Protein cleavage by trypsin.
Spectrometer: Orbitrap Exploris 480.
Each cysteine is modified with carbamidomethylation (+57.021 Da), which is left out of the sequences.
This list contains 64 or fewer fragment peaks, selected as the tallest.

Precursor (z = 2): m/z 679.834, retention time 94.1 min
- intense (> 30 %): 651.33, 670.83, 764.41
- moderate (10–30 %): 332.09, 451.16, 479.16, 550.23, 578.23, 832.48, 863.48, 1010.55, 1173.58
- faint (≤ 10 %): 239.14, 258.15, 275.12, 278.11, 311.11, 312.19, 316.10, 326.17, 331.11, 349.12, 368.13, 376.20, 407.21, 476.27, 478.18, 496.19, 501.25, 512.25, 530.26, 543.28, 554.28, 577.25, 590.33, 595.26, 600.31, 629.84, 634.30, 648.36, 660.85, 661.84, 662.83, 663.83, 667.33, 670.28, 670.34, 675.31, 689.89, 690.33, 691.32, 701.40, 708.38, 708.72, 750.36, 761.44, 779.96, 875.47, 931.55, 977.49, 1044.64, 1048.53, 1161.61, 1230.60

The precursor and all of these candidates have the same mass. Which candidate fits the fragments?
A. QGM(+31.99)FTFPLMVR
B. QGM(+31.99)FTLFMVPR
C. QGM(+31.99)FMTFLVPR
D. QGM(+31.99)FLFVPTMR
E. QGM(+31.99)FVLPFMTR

Chosen: E (QGM(+31.99)FVLPFMTR). Matched b and y ions by option: 6 for A, 6 for B, 6 for C, 7 for D and 12 for E.

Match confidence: 90%
Assigned peaks:
311.11: int M(+31.99)F
326.17: y5^2
331.11: b3-H2O
332.09: b3-NH3
349.12: b3
368.13: int GM(+31.99)F
407.21: y3
478.18: b4-H2O
479.16: b4-NH3
496.19: b4
554.28: y4
577.25: b5-H2O
578.23: b5-NH3
595.26: b5
634.30: y5-NH3
651.33: y5
670.83: parent-H2O^2
690.33: b6-H2O
691.32: b6-NH3
764.41: y6
863.48: y7
1010.55: y8
1173.58: y9
1230.60: y10